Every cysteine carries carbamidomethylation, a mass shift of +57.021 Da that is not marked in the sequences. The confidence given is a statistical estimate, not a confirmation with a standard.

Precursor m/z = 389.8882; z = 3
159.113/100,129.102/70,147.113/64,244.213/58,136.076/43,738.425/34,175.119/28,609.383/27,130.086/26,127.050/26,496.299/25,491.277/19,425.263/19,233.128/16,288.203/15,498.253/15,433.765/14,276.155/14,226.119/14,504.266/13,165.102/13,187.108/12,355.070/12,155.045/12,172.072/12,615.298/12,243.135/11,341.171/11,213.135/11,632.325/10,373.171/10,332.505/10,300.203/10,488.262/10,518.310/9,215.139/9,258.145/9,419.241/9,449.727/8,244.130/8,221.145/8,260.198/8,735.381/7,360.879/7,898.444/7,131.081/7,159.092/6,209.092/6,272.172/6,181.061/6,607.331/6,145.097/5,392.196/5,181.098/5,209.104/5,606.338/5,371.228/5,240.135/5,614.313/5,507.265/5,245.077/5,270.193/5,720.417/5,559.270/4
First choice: SVDKELAHIR
Match probability: 0.99
Alternatives: nothing close
Mods: none | Intensity explained: 36% | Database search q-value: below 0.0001 | Species: Entamoeba histolytica | Stretches of unproven order: none
Annotation:
159.113/100 [a2],129.102/70 [?],147.113/64 [?],244.213/58 [?],136.076/43 [?],738.425/34 [y6],175.119/28 [y1],609.383/27 [y5],130.086/26 [?],127.050/26 [?],496.299/25 [y4],491.277/19 [y8(2+)],425.263/19 [y3],233.128/16 [?],288.203/15 [y2],498.253/15 [?],433.765/14 [y7(2+)],276.155/14 [?],226.119/14 [?],504.266/13 [?],165.102/13 [?],187.108/12 [b2],355.070/12 [?],155.045/12 [?],172.072/12 [?],615.298/12 [?],243.135/11 [?],341.171/11 [?],213.135/11 [y3(2+)],632.325/10 [?],373.171/10 [int DKE],332.505/10 [?],300.203/10 [?],488.262/10 [b9-H2O(2+)],518.310/9 [?],215.139/9 [?],258.145/9 [?],419.241/9 [?],449.727/8 [?],244.130/8 [?],221.145/8 [?],260.198/8 [?],735.381/7 [?],360.879/7 [y9(3+)],898.444/7 [?],131.081/7 [?],159.092/6 [?],209.092/6 [?],272.172/6 [?],181.061/6 [?],607.331/6 [?],145.097/5 [?],392.196/5 [?],181.098/5 [?],209.104/5 [?],606.338/5 [?],371.228/5 [int KEL],240.135/5 [?],614.313/5 [?],507.265/5 [?],245.077/5 [?],270.193/5 [y2-H2O],720.417/5 [y6-H2O],559.270/4 [b5]

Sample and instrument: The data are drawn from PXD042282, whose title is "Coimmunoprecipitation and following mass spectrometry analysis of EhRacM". This sample is of Entamoeba histolytica HM-1:IMSS origin. The sample: strain: HM-1:IMSS; material: trophozoites; genotype: HA-EhRacM overexpression; treatment: DSP crosslinking; medium: BIS medium; extract: anti-HA co-immunoprecipitation eluate. Cleaved with trypsin. The spectra were recorded on Orbitrap Fusion Lumos.